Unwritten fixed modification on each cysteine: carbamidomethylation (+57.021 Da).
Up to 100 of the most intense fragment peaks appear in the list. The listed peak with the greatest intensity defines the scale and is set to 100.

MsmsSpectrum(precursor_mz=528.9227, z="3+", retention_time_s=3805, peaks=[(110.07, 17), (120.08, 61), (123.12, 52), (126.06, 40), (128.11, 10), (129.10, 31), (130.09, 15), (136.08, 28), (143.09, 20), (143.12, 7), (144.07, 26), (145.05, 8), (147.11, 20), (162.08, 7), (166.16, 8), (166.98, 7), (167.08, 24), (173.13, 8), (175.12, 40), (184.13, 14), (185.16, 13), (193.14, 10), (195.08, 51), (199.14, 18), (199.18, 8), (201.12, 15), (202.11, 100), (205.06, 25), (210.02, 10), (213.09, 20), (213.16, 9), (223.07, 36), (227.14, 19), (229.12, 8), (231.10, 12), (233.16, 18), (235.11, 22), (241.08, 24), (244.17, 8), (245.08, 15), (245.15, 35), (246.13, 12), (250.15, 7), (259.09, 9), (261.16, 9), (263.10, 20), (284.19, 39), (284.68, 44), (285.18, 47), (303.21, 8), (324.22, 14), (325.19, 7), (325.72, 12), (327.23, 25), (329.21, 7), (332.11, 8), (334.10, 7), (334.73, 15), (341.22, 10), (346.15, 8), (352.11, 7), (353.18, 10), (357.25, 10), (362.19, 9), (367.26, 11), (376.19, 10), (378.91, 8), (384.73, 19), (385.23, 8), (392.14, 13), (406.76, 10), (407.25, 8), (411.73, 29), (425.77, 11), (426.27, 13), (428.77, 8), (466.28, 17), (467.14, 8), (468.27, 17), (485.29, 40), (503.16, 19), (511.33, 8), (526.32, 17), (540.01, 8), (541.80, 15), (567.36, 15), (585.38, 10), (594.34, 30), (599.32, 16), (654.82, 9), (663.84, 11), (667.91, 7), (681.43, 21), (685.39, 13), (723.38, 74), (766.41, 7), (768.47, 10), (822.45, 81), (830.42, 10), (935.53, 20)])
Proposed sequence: [+42.0106]-ESEDFIVEQYKR (high)
Mods: acetylation on the N-terminus | Chemical formula: C70H105N17O25 | Monoisotopic mass: 1583.7468 Da | Error: -0.3 ppm | Bond coverage: 10 of 11 | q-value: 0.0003 | Source protein: DNA replication licensing factor MCM6 (Mcm6, P97311) | Residues: 589-600 | Protein's organism: Mus musculus | Observed mass: 1583.746 Da
Peaks accounted for: 120.08 [immonium F]; 136.08 [immonium Y]; 144.07 [a1]; 175.12 [y1]; 231.10 [a2]; 241.08 [b2-H2O]; 259.09 [b2]; 303.21 [y2]; 332.11 [SED internal]; 353.18 [y5-H2O^2+]; 362.19 [y5^2+]; 376.19 [DFI internal]; 392.14 [EDF internal]; 411.73 [y6^2+]; 466.28 [y3]; 468.27 [y7^2+]; 503.16 [b4]; 541.80 [y8^2+]; 594.34 [y4]; 599.32 [y9^2+]; 663.84 [y10^2+]; 723.38 [y5]; 822.45 [y6]; 935.53 [y7]

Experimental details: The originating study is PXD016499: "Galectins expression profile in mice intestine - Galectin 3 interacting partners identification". The sample derives from Mus musculus. The sample: strain: C57BL/6; material: jejunum enterocytes. Proteins were cut into peptides with trypsin. The method of fragmentation was HCD.